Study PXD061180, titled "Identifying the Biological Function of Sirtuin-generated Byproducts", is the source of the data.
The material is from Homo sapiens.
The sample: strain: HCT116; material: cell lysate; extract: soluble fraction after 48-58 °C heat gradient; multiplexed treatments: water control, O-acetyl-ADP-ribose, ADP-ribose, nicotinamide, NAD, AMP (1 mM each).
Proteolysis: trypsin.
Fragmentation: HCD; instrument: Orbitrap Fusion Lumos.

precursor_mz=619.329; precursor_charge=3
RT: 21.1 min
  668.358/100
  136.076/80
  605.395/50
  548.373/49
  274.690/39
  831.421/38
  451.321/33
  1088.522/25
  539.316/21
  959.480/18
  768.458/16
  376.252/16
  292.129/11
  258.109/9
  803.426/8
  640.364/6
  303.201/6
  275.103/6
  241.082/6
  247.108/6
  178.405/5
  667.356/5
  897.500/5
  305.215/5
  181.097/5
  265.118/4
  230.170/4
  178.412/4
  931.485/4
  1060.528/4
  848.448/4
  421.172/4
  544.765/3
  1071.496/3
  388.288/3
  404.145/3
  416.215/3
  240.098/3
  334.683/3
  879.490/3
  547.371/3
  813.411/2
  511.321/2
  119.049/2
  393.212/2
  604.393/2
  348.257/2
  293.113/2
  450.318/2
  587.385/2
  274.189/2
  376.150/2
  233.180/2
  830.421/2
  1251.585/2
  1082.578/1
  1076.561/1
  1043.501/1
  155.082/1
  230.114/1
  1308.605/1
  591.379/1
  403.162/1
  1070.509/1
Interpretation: (+304.21)-AYEYQEYGPK(+304.21) (confidence 0.99)
PTMs: a TMTpro tag on the N-terminus and a TMTpro tag on K10
Theoretical neutral mass: 1854.9649 Da
Intensity explained: 88%
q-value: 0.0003
Order not shown by the fragments: none
Annotated peaks:
  668.358/100 b3
  136.076/80 imm(Y)
  605.395/50 y3
  548.373/49 y2
  274.690/39 y2^2
  831.421/38 b4
  451.321/33 y1
  1088.522/25 b6
  539.316/21 b2
  959.480/18 b5
  768.458/16 y4
  376.252/16 b1
  292.129/11 internal YQ
  258.109/9 internal QE
  803.426/8 a4
  640.364/6 a3
  303.201/6 y3^2
  275.103/6 internal YE-H2O
  241.082/6 ?
  247.108/6 ?
  178.405/5 ?
  667.356/5 ?
  897.500/5 y5
  305.215/5 tag ion
  181.097/5 ?
  265.118/4 internal YE-CO
  230.170/4 ?
  178.412/4 ?
  931.485/4 a5
  1060.528/4 a6
  848.448/4 ?
  421.172/4 internal EYQ
  544.765/3 ?
  1071.496/3 b6-NH3
  388.288/3 ?
  404.145/3 ?
  416.215/3 ?
  240.098/3 internal QE-H2O
  334.683/3 ?
  879.490/3 y5-H2O
  547.371/3 ?
  813.411/2 b4-H2O
  511.321/2 a2
  119.049/2 ?
  393.212/2 ?
  604.393/2 ?
  348.257/2 a1
  293.113/2 internal YE
  450.318/2 ?
  587.385/2 y3-H2O
  274.189/2 ?
  376.150/2 ?
  233.180/2 ?
  830.421/2 ?
  1251.585/2 b7
  1082.578/1 ?
  1076.561/1 ?
  1043.501/1 ?
  155.082/1 internal GP
  230.114/1 internal QE-CO
  1308.605/1 b8
  591.379/1 ?
  403.162/1 internal EYQ-H2O
  1070.509/1 b6-H2O